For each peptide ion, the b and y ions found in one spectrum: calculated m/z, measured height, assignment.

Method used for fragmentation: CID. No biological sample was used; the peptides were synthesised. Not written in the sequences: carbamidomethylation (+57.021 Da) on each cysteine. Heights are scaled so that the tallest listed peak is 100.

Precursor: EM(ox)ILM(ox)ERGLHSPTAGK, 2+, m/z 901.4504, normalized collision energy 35
275.171 : 3.1 (y3)
277.085 : 2.1 (b2)
376.219 : 3.0 (y4)
390.169 : 3.9 (b3)
405.727 : 0.3 (y8++)
434.238 : 1.4 (y9++)
473.272 : 39.2 (y5)
496.731 : 2.4 (b8++)
503.253 : 5.9 (b4)
512.288 : 1.8 (y10++)
553.273 : 2.0 (b9++)
560.304 : 32.4 (y6)
621.802 : 2.2 (b10++)
650.289 : 9.8 (b5)
650.327 : 9.8 (y12++)
665.318 : 10.7 (b11++)
697.363 : 19.6 (y7)
706.869 : 12.6 (y13++)
763.411 : 9.2 (y14++)
764.368 : 7.5 (b13++)
779.331 : 16.4 (b6)
799.887 : 24.6 (b14++)
810.447 : 14.2 (y8)
828.398 : 100.0 (b15++)
836.929 : 22.6 (y15++)
867.468 : 11.7 (y9)
935.432 : 5.1 (b7)
992.454 : 1.3 (b8)
1023.569 : 14.8 (y10)
1105.538 : 17.7 (b9)
1152.612 : 4.7 (y11)
1242.597 : 29.3 (b10)
1299.647 : 7.0 (y12)
1329.629 : 33.4 (b11)
1412.731 : 3.3 (y13)
1426.682 : 2.2 (b12)
1525.816 : 1.4 (y14)
1527.729 : 2.1 (b13)
1598.766 : 2.1 (b14)
1655.788 : 0.5 (b15)
1672.851 : 0.4 (y15)

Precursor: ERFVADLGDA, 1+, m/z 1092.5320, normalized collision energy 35
375.187 : 0.1 (y4)
433.219 : 0.9 (b3)
490.214 : 0.2 (y5)
532.288 : 1.3 (b4)
561.251 : 0.4 (y6)
603.325 : 2.8 (b5)
660.320 : 0.6 (y7)
718.352 : 89.8 (b6)
807.388 : 0.9 (y8)
831.436 : 4.0 (b7)
888.457 : 3.4 (b8)
963.489 : 19.7 (y9)
1003.484 : 100.0 (b9)

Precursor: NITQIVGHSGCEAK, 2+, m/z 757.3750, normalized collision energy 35
218.150 : 1.9 (y2)
228.134 : 3.9 (b2)
329.182 : 6.9 (b3)
347.193 : 2.6 (y3)
423.182 : 0.4 (y8++)
457.241 : 9.8 (b4)
472.716 : 0.3 (y9++)
507.223 : 3.9 (y4)
529.258 : 3.2 (y10++)
564.245 : 13.7 (y5)
570.325 : 22.7 (b5)
593.288 : 6.2 (y11++)
643.812 : 66.9 (y12++)
648.804 : 0.4 (b12++)
651.277 : 38.3 (y6)
669.393 : 18.4 (b6)
684.322 : 4.9 (b13++)
700.354 : 8.0 (y13++)
726.414 : 5.8 (b7)
788.336 : 25.5 (y7)
845.357 : 100.0 (y8)
863.473 : 20.0 (b8)
944.425 : 92.0 (y9)
950.505 : 9.2 (b9)
1007.527 : 3.4 (b10)
1057.510 : 36.7 (y10)
1167.557 : 6.1 (b11)
1185.568 : 10.7 (y11)
1286.616 : 26.5 (y12)
1296.600 : 22.0 (b12)
1367.637 : 12.3 (b13)

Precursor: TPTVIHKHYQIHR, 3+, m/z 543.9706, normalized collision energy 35
175.119 : 5.7 (y1)
199.108 : 7.1 (b2)
213.135 : 0.2 (y3++)
277.164 : 1.3 (y4++)
300.155 : 2.2 (b3)
312.178 : 2.3 (y2)
325.187 : 0.4 (b6++)
358.696 : 5.9 (y5++)
389.235 : 3.0 (b7++)
399.224 : 6.4 (b4)
425.262 : 7.1 (y3)
427.225 : 29.5 (y6++)
457.764 : 5.8 (b8++)
491.272 : 12.5 (y7++)
512.308 : 10.6 (b5)
539.296 : 4.0 (b9++)
553.320 : 8.4 (y4)
559.802 : 23.4 (y8++)
603.325 : 2.9 (b10++)
616.344 : 57.0 (y9++)
649.367 : 3.2 (b6)
659.867 : 2.6 (b11++)
665.878 : 32.6 (y10++)
716.384 : 100.0 (y5)
716.402 : 100.0 (y11++)
728.396 : 20.5 (b12++)
764.928 : 11.0 (y12++)
777.462 : 6.9 (b7)
853.443 : 11.4 (y6)
914.521 : 1.3 (b8)
981.538 : 1.5 (y7)
1118.597 : 0.4 (y8)
1205.643 : 0.1 (b10)

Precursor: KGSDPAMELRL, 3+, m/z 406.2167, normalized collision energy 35
132.102 : 9.0 (y1)
137.081 : 0.1 (b3++)
186.124 : 1.0 (b2)
201.147 : 1.4 (y3++)
243.121 : 11.2 (b5++)
265.668 : 7.7 (y4++)
273.156 : 0.6 (b3)
278.640 : 42.1 (b6++)
288.203 : 18.6 (y2)
331.189 : 94.7 (y5++)
344.160 : 28.5 (b7++)
366.707 : 3.1 (y6++)
388.183 : 18.8 (b4)
401.287 : 22.7 (y3)
408.681 : 0.1 (b8++)
415.234 : 3.5 (y7++)
465.223 : 39.4 (b9++)
472.747 : 1.5 (y8++)
485.235 : 29.5 (b5)
516.263 : 1.9 (y9++)
530.330 : 73.3 (y4)
543.274 : 68.7 (b10++)
544.774 : 16.4 (y10++)
556.273 : 100.0 (b6)
661.370 : 49.8 (y5)
687.313 : 12.6 (b7)
732.407 : 0.8 (y6)
816.356 : 1.8 (b8)
829.460 : 0.1 (y7)
929.440 : 0.1 (b9)

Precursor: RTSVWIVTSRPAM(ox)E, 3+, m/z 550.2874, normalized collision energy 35
173.098 : 0.2 (b3++)
258.156 : 0.3 (b2)
295.096 : 3.1 (y2)
310.147 : 0.2 (y5++)
315.672 : 2.9 (b5++)
345.188 : 0.5 (b3)
353.663 : 0.7 (y6++)
366.133 : 0.6 (y3)
372.214 : 14.3 (b6++)
404.187 : 9.8 (y7++)
421.748 : 25.0 (b7++)
444.257 : 6.6 (b4)
453.721 : 17.1 (y8++)
463.186 : 61.1 (y4)
472.272 : 20.3 (b8++)
510.263 : 4.2 (y9++)
515.788 : 3.0 (b9++)
593.838 : 100.0 (b10++)
603.303 : 0.7 (y10++)
619.287 : 10.8 (y5)
630.336 : 13.3 (b5)
642.365 : 1.3 (b11++)
677.883 : 9.2 (b12++)
696.353 : 0.8 (y12++)
706.319 : 22.5 (y6)
743.420 : 30.4 (b6)
751.401 : 43.3 (b13++)
807.367 : 28.3 (y7)
842.488 : 8.6 (b7)
906.435 : 6.7 (y8)
943.536 : 0.4 (b8)
1019.519 : 0.2 (y9)
1030.568 : 0.1 (b9)
1186.669 : 0.1 (b10)
1205.598 : 0.1 (y10)

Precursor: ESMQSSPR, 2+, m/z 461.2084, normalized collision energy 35
175.119 : 8.9 (y1)
217.082 : 3.1 (b2)
272.172 : 41.5 (y2)
287.651 : 12.3 (y5++)
348.122 : 3.7 (b3)
353.171 : 11.3 (y6++)
359.204 : 42.6 (y3)
396.687 : 9.5 (y7++)
446.236 : 100.0 (y4)
476.181 : 5.6 (b4)
563.213 : 2.9 (b5)
574.294 : 16.2 (y5)
650.245 : 3.9 (b6)
705.335 : 8.2 (y6)
747.298 : 3.2 (b7)
792.367 : 2.1 (y7)